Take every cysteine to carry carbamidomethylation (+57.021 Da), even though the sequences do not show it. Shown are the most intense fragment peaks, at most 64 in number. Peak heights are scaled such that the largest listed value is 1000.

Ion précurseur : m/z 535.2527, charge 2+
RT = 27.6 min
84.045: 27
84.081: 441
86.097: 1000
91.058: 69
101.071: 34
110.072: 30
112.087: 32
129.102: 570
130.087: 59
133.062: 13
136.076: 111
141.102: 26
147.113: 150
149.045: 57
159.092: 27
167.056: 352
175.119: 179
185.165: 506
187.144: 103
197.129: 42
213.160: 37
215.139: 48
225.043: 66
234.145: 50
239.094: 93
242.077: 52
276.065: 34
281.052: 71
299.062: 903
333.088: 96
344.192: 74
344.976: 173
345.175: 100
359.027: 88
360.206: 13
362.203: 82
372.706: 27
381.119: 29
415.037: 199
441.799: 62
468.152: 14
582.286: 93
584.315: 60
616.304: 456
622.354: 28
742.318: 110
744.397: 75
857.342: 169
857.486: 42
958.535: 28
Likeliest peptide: VLDCGYQSK
Conf.: 0.99
Modifications: only the fixed ones
Calculated mass: 1068.4910 Da
Matched intensity: 52%
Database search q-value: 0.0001
Observed mass: 1068.491 Da
Order not shown by the fragments: V1-L2, G5-Y6
Peaks accounted for: Q-NH3 immonium (84.045) | K-NH3 immonium (84.081) | L/I immonium (86.097) | Q immonium (101.071) | y_1-H2O (129.102) | y_1-NH3 (130.087) | Y immonium (136.076) | y_1 (147.113) | a_2 (185.165) | b_2 (213.160) | y_2 (234.145) | internal DCG (333.088) | y_3-H2O (344.192) | y_3-NH3 (345.175) | y_3 (362.203) | internal CGY (381.119) | y_5 (582.286) | y_6 (742.318) | y_7 (857.342)

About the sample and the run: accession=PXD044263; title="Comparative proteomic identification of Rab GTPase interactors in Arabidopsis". Taxonomy: Arabidopsis thaliana. The sample: strain: Col-0; material: roots; treatment: naphthyl acetic acid; dose: 5 µM; time: 3 days after treatment (17 days growth); medium: 0.3x Murashige and Skoog, 1% sucrose, liquid; extract: anti-GFP co-immunoprecipitation of crosslinked microsomes. The sample was digested using trypsin. Acquired on Q Exactive.